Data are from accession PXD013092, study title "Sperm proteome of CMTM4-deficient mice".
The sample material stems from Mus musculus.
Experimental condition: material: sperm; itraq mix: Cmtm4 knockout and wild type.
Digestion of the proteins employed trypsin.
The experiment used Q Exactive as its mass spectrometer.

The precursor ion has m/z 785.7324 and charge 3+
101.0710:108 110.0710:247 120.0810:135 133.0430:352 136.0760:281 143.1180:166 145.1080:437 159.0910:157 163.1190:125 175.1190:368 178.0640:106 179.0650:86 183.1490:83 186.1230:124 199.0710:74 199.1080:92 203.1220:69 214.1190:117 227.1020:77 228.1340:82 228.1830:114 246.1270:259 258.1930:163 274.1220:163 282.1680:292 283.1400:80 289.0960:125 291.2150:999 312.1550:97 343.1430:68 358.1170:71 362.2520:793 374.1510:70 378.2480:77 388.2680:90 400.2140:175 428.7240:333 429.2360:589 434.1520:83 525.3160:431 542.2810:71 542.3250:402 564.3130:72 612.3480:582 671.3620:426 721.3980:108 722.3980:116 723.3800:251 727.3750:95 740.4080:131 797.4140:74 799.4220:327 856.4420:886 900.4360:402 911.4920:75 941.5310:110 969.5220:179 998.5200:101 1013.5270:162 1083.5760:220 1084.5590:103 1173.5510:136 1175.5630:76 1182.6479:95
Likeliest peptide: (itraq4)-HFIEQGINVC(cam)LC(cam)QSYAK(itraq4)
Confidence in the match: confident, 99%
Not ruled out: -
Modifications: an iTRAQ 4-plex tag on the N-terminus, carbamidomethylation on C10, carbamidomethylation on C12 and an iTRAQ 4-plex tag on K17; Elemental formula: C98[13C]6H163N27[15N]2O29S2; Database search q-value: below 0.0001; Protein's organism: Mus musculus; Measured neutral mass: 2354.175 Da; Residues whose order the peaks leave open: none
Peaks accounted for: y1 at 291.22, y2 at 362.25, y3 at 525.32, y4 at 612.35, y5 at 740.41, y6 at 900.44, y7 at 1013.53, y8 at 1173.55, b1 at 282.17, b2 at 429.24, b3 at 542.33, b4 at 671.36, b5 at 799.42, b5 2+ at 400.21, b6 at 856.44, b6 2+ at 428.72, b7 at 969.52, b8 at 1083.58, b9 at 1182.65, y5-H2O at 722.40, y5-NH3 at 723.38, a7 at 941.53, int. NV-CO at 186.12, int. NV at 214.12, int. IN at 228.13, int. C(cam)L-CO at 246.13, int. C(cam)L at 274.12, int. C(cam)Q at 289.10, int. NVC(cam) at 374.15, int. C(cam)LC(cam) at 434.15, imm. Q at 101.07, imm. H at 110.07, imm. F at 120.08, imm. C(cam) at 133.04, imm. Y at 136.08, cleaved tag at 145.11